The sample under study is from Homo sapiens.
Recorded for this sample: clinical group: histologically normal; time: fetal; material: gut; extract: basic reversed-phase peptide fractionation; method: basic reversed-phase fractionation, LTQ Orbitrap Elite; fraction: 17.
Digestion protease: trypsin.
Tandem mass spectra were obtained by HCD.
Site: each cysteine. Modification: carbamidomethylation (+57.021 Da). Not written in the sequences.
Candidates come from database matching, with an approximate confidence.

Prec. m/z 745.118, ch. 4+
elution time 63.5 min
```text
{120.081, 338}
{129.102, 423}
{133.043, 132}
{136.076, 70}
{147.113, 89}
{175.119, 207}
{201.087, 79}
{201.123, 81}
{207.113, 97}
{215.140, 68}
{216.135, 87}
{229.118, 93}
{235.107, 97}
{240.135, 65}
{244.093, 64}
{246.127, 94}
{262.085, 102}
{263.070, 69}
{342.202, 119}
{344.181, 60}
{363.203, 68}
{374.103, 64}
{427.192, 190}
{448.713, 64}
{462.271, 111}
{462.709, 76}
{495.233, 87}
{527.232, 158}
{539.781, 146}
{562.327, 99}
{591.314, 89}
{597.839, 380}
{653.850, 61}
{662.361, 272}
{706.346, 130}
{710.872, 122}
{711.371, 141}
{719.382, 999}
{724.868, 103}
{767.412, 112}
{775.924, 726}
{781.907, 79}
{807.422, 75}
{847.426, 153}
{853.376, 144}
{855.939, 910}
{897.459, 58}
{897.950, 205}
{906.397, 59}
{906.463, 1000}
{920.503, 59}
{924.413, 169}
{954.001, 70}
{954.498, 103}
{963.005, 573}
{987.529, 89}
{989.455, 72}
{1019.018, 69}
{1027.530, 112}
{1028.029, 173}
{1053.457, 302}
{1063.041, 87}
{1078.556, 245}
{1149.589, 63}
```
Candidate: FSKVEDM(ox)AELTCLNEASVLHNLRER 99%
Monoisotopic mass: 2976.4433 Da; Protein match: Myosin-11 (MYH11, P35749); Order taken from the database: F1-S2, A16-E24
Fragment matches:
```text
{120.081, 338} immonium F
{129.102, 423} unassigned
{133.043, 132} immonium C(cam)
{136.076, 70} unassigned
{147.113, 89} unassigned
{175.119, 207} y1
{201.087, 79} int AE
{201.123, 81} int VE-28
{207.113, 97} a2
{215.140, 68} int LT
{216.135, 87} int SK
{229.118, 93} int VE
{235.107, 97} b2
{240.135, 65} unassigned
{244.093, 64} int NE
{246.127, 94} unassigned
{262.085, 102} int TC
{263.070, 69} int DM(ox)
{342.202, 119} unassigned
{344.181, 60} int ELT
{363.203, 68} b3
{374.103, 64} unassigned
{427.192, 190} b7(2+)
{448.713, 64} unassigned
{462.271, 111} b4
{462.709, 76} b8(2+)
{495.233, 87} unassigned
{527.232, 158} b9(2+)
{539.781, 146} unassigned
{562.327, 99} unassigned
{591.314, 89} b5
{597.839, 380} y10(2+)
{653.850, 61} y11-17(2+)
{662.361, 272} y11(2+)
{706.346, 130} b6
{710.872, 122} y12-17(2+)
{711.371, 141} y12-17(2+) 13C
{719.382, 999} y12(2+)
{724.868, 103} unassigned
{767.412, 112} y13-17(2+)
{775.924, 726} y13(2+)
{781.907, 79} unassigned
{807.422, 75} y6-17
{847.426, 153} y14-17(2+)
{853.376, 144} b7
{855.939, 910} y14(2+)
{897.459, 58} y15-18(2+)
{897.950, 205} y15-17(2+)
{906.397, 59} b8-18
{906.463, 1000} y15(2+)
{920.503, 59} y7-17
{924.413, 169} b8
{954.001, 70} y16-18(2+)
{954.498, 103} y16-17(2+)
{963.005, 573} y16(2+)
{987.529, 89} unassigned
{989.455, 72} b9-64
{1019.018, 69} y17-17(2+)
{1027.530, 112} y17(2+)
{1028.029, 173} y17(2+) 13C
{1053.457, 302} b9
{1063.041, 87} y18(2+)
{1078.556, 245} unassigned
{1149.589, 63} unassigned
```